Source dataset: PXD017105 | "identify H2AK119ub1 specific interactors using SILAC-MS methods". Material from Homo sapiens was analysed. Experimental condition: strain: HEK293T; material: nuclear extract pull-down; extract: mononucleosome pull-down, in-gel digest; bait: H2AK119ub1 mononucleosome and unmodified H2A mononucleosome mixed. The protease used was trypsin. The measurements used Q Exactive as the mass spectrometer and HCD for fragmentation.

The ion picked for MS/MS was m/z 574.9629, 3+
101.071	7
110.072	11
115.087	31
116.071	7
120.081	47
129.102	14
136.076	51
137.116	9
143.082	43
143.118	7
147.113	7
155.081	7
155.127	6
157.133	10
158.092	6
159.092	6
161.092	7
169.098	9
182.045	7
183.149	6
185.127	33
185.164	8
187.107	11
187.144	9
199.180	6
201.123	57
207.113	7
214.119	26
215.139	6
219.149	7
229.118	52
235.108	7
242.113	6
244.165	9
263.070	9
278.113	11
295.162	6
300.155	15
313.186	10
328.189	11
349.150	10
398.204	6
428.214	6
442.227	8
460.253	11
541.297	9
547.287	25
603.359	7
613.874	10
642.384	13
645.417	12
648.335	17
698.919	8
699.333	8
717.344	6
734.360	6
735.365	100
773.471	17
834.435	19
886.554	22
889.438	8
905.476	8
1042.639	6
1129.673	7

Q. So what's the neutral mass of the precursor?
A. It comes to 1721.867 Da, via (m/z − 1.00728) × 3.

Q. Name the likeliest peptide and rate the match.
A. AAALDVYNAVSTSFQR(+10)
Match probability: 99%
Not ruled out: -

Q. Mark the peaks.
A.
| m/z | ion |
|---|---|
| 101.071 | Imm-Q |
| 115.087 | a2 |
| 120.081 | Imm-F |
| 136.076 | Imm-Y |
| 143.082 | b2 |
| 169.098 | VS-H2O internal |
| 185.127 | y1 |
| 187.107 | VS internal |
| 201.123 | LD-CO internal |
| 207.113 | SF-CO internal |
| 214.119 | b3 |
| 229.118 | LD internal |
| 235.108 | SF internal |
| 278.113 | YN internal |
| 300.155 | ALD internal |
| 313.186 | y2 |
| 328.189 | LDV internal |
| 349.150 | YNA internal |
| 442.227 | b5 |
| 460.253 | y3 |
| 541.297 | b6 |
| 547.287 | y4 |
| 648.335 | y5 |
| 735.365 | y6 |
| 834.435 | y7 |
| 889.438 | b9 |
| 905.476 | y8 |

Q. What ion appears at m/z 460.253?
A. The ion at m/z 460.253 is y3, corresponding to the last 3 residues (FQR), charge 1+.